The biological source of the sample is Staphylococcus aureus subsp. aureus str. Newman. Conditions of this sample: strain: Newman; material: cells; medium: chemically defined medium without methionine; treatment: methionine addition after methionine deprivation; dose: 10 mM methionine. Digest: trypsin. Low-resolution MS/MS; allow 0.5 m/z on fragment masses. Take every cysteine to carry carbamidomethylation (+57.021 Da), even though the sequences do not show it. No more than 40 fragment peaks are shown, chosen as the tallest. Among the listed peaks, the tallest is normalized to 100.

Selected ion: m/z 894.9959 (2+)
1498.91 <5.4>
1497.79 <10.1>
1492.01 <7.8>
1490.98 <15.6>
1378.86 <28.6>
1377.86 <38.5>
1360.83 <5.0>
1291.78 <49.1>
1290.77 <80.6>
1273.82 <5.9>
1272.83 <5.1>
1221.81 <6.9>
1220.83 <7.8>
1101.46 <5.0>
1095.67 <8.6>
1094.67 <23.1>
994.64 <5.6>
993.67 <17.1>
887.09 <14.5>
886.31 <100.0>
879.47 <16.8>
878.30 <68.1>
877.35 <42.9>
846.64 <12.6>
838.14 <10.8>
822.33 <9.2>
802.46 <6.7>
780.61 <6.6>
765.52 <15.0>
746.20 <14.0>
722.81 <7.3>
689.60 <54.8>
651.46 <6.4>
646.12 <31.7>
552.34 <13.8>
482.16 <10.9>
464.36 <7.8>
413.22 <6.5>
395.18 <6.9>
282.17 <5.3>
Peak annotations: 552.34 (y4); 651.46 (y5 +V); 765.52 (y6 +N); 993.67 (y8 +DL); 1094.67 (y9 +T); 1290.77 (y11 +PV); 646.12 (y11^2); 1377.86 (y12 +S); 689.60 (y12^2); 1490.98 (y13 +I); 746.20 (y13^2); 802.46 (y14^2 +I); 1272.83 (y11-18); 1273.82 (y11-17); 1360.83 (y12-17); 282.17 (b3-17); 395.18 (b4-17); 1220.83 (b12-17); 1497.79 (b14-17); 822.33 (y15-18^2 or b15^2); 886.31 (prec-18^2); 994.64 (y8 isotope); 1095.67 (y9 isotope); 1221.81 (b12-17 isotope); 1291.78 (y11 isotope); 1378.86 (y12 isotope); 1492.01 (y13 isotope); 1498.91 (b14-17 isotope)
Shortlist:
* QGIISPVTDLNVNYKK | 0.99
PTMs: none
Error: -0.5 ppm
Cleavages seen: 9 of 15
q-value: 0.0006
Source protein: 4-hydroxybenzoyl-CoA thioesterase (NWMN_1264, A0A0H3KG99)
Organism: Staphylococcus aureus
Stretches of unproven order: Q1-G2, P6-V7, D9-L10, N13-K16